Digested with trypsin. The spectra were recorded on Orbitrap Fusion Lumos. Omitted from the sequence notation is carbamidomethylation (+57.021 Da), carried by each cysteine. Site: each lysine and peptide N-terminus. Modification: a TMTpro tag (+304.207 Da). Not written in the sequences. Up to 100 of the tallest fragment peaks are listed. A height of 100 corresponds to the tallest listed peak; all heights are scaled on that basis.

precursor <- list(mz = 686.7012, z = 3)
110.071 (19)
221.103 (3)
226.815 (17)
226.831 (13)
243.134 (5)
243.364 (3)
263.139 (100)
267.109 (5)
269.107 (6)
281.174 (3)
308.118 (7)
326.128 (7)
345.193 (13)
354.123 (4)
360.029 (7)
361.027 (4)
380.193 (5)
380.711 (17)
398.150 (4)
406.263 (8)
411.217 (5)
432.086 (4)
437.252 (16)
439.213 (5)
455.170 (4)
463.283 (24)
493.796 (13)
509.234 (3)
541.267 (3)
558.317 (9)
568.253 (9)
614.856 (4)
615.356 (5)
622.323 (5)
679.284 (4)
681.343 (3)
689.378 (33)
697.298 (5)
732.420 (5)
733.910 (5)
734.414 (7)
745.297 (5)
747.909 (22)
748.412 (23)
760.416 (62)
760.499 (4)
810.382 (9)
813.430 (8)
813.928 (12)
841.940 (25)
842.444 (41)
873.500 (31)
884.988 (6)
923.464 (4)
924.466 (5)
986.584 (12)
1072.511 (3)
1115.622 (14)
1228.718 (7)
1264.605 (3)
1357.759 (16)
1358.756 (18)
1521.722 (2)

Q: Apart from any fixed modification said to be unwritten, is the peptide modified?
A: None.

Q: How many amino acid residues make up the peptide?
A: A total of 16 residues.

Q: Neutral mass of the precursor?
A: 2057.082 Da = 3 × (m/z − 1.00728).

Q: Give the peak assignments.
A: y2+ (263.139), y9+ (1072.511), b1+ (406.263), b2+ (463.283), b4+ (689.378), b5+ (760.416), b6+ (873.500), b7+ (986.584), b8+ (1115.622), b9+ (1228.718), b10+ (1357.759), b11++ (747.909), b12++ (813.430), b13++ (841.940), a5+ (732.420), internal LE (243.134), internal EH (267.109), internal HM (269.107), internal HMG (326.128), internal LEH (380.193), internal EHM (398.150), internal HMGL (439.213), internal EHMG (455.170), internal ELEH (509.234), H immonium (110.071), b11++ isotope (748.412), b12++ isotope (813.928), b13++ isotope (842.444), b10+ isotope (1358.756)

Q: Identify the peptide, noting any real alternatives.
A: TGPEAILELEHMGLPF [confident, 99%]

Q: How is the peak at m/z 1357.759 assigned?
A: m/z 1357.759 represents b10+, namely the first 10 residues (TGPEAILELE), charge 1+.

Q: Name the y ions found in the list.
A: y2 and y9.

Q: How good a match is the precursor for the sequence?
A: The calculated value is m/z 686.7015, and the resulting error is -0.5 ppm.